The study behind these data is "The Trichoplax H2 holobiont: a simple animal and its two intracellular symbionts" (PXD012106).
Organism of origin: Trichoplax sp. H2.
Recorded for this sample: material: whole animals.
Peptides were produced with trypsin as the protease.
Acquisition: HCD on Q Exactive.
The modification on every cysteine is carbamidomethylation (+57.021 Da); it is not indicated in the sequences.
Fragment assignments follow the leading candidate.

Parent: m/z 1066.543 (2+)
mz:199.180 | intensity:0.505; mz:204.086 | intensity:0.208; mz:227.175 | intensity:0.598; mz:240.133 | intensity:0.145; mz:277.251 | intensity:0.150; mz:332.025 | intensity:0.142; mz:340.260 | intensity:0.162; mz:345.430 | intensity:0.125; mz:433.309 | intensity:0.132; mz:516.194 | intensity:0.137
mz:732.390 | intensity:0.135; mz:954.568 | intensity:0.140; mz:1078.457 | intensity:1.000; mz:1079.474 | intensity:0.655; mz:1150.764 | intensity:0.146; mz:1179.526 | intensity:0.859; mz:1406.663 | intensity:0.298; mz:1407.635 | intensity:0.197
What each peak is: 1078.46 = y10, 1179.53 = y11, 227.18 = b2, 199.18 = a2, 1406.66 = y13, 340.26 = b3
Peptide matches:
  ILLESGLNITPADDFEDAAK (strong, 90%)
Modified residues: none
Molecular formula: C94H150N22O34
Intensity explained: 60%
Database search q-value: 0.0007
From protein: Succinate--CoA ligase [GDP-forming] subunit beta, mitochondrial (TRIADDRAFT_55336, B3RUL6)
Residues: 400-419
Precursor neutral mass: 2131.071 Da
Residues whose order the peaks leave open: E4-L7, N8-I9, P11-K20